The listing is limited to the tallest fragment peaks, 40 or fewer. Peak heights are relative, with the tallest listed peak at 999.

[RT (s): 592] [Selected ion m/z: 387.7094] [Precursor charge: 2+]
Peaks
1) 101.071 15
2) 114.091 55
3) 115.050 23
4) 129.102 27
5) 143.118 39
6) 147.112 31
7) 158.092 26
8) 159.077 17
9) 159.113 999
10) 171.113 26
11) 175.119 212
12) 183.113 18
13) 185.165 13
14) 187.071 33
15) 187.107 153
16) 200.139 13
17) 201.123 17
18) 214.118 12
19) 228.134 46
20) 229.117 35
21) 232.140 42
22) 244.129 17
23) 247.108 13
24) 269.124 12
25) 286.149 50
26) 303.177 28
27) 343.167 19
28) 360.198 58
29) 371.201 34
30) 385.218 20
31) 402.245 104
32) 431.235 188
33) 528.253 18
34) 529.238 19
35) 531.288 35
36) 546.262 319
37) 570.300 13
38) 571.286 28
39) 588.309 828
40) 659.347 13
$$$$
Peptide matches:
#1 SVGEVQR, secure, 99%
Theoretical neutral mass: 773.4032 Da
Mass error: +1.4 ppm
Intensity explained: 72%
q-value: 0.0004
Measured neutral mass: 773.404 Da
Order taken from the database: S1-V2
Peaks accounted for: 175.119 (y1) | 303.177 (y2) | 402.245 (y3) | 531.288 (y4) | 588.309 (y5) | 187.107 (b2) | 244.129 (b3) | 158.092 (y1-17) | 286.149 (y2-17) | 385.218 (y3-17) | 570.300 (y5-18) | 571.286 (y5-17) | 159.113 (a2) | 159.077 (internal GE-28) | 187.071 (internal GE) | 201.123 (internal EV-28) | 229.117 (internal EV) | 101.071 (immonium Q)
Probable co-eluting peptide: GGLDAQGR/2 at m/z 387.20, with 115.050 (b2) | 228.134 (b3) | 232.140 (y2) | 360.198 (y3) | 431.235 (y4) | 546.262 (y5) | 659.347 (y6)

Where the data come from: This one is from Marchantia polymorpha. The peptides come from proteins digested with trypsin. Instrument used: Q Exactive Plus. Fragmentation used: HCD.